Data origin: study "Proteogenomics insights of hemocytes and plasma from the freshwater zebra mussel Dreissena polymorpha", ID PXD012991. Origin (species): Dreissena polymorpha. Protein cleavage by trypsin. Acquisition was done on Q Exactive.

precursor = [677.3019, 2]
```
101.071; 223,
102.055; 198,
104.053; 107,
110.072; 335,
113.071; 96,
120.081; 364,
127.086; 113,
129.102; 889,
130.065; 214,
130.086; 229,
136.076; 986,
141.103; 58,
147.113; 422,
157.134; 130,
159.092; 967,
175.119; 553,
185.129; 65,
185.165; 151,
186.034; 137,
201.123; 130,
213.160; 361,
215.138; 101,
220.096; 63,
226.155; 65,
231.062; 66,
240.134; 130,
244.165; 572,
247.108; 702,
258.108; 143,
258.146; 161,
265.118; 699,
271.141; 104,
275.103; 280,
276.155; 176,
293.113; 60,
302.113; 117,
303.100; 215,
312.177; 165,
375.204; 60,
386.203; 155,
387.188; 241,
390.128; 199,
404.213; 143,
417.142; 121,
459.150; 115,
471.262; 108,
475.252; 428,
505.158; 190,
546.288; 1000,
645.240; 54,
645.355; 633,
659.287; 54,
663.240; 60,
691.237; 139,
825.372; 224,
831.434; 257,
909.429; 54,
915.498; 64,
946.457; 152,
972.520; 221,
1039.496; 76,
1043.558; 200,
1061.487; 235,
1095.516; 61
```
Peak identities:
y(1): 147.11
y(2): 276.16
y(3): 404.21
y(4): 475.25
y(5): 546.29
y(6): 645.36
y(7): 831.43
y(8): 946.46
y(9): 1061.49
b(2): 293.11
y(1)-H2O: 129.10
y(1)-NH3: 130.09
y(2)-H2O: 258.15
y(3)-H2O: 386.20
y(3)-NH3: 387.19
b(2)-H2O: 275.10
b(3)-H2O: 390.13
b(4)-H2O: 505.16
b(5)-H2O: 691.24
a(1): 102.06
a(2): 265.12
int DD: 231.06
int QE: 258.11
int AAQ: 271.14
int DW: 302.11
int DDW: 417.14
imm(Q): 101.07
imm(Y): 136.08
imm(W): 159.09
Proposed peptide: EYDDWVAAQEK (confidence 99%)
Molecular formula: C60H84N14O22 | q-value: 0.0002 | Protein: threonine--tRNA ligase (DPMN_048285, A0A9D4DAY6) | Protein's organism: Dreissena polymorpha | Precursor neutral mass: 1352.589 Da | Order taken from the database: E1-Y2